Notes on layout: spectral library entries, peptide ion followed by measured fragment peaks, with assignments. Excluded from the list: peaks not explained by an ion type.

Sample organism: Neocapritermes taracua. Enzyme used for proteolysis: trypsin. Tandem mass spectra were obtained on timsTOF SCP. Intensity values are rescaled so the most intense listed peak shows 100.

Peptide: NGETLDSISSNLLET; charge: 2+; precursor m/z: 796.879
	231.097,54 y2-H2O
	249.107,22 y2
	301.111,55 b3
	344.177,33 y3-H2O
	362.187,27 y3
	384.147,46 b4-H2O
	385.129,21 b4-NH3
	402.157,43 b4
	402.194,36 int ISSN
	470.257,20 int NLLE
	497.228,33 b5-H2O
	498.215,17 b5-NH3
	515.240,35 b5
	630.265,55 b6
	699.286,45 b7-H2O
	717.294,44 b7
	745.363,43 y7-H2O
	763.377,22 y7
	812.368,59 b8-H2O
	830.382,41 b8
	917.409,28 b9
	1100.473,22 b11-H2O
	1118.485,48 b11
	1213.556,29 b12-H2O
	1231.565,100 b12
	1344.652,18 b13
Confidence: high, 99%

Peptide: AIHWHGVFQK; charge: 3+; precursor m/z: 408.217
	257.159,30 y2-H2O
	258.143,52 y2-NH3
	275.170,21 y2
	304.171,20 b3-H2O
	322.184,45 b3
	381.163,40 int WHG
	422.235,58 y3
	441.218,44 int HGVF
	461.202,40 int HWH
	480.231,36 int WHGV
	518.222,66 int HWHG
	521.302,26 y4
	561.298,18 y5-NH3
	578.324,69 y5
	617.326,35 a5
	645.320,25 b5
	702.341,88 b6
	715.382,100 y6
	773.408,62 a7
	801.408,38 b7
	901.459,34 y7
	1038.518,54 y8
Confidence: high, 99%

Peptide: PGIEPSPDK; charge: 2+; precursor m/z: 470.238
	268.163,7 b3
	341.176,3 y3-H2O
	359.189,30 y3
	369.209,5 a4
	397.205,27 b4
	446.219,8 y4
	494.256,2 b5
	543.271,55 y5
	563.277,5 b6-H2O
	654.304,13 y6-H2O
	672.314,21 y6
	678.343,2 b7
	785.394,13 y7
	793.367,3 b8
	842.416,50 y8
	939.468,100 prec
Confidence: high, 99%

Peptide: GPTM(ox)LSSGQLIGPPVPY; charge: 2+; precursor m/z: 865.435
	252.132,10 int GPP
	279.131,100 y2
	294.177,10 int PPV
	351.198,26 int GPPV
	403.164,2 b4
	452.243,3 b5-CH4SO
	516.246,10 b5
	572.301,46 y5
	585.263,3 b6-H2O
	603.271,7 b6
	629.322,47 y6
	672.298,3 b7-H2O
	690.303,4 b7
	855.492,3 y8
	858.367,2 b9-NH3
	875.381,6 b9
	970.446,2 b10-H2O
	988.467,11 b10
	1037.554,2 b11-CH4SO
	1073.550,2 a11
	1083.542,4 b11-H2O
	1101.549,21 b11
	1158.572,16 b12
	1352.678,5 b14
	1423.751,3 a15
	1434.731,3 b15-NH3
	1451.749,9 b15
Confidence: high, 99%

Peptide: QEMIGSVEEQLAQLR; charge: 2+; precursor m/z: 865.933
	389.146,100 b3
	416.259,23 y3
	487.293,38 y4
	502.228,17 b4
	559.246,8 b5
	857.473,19 y7
	1229.625,18 y11
	1473.762,13 y13
Confidence: high, 99%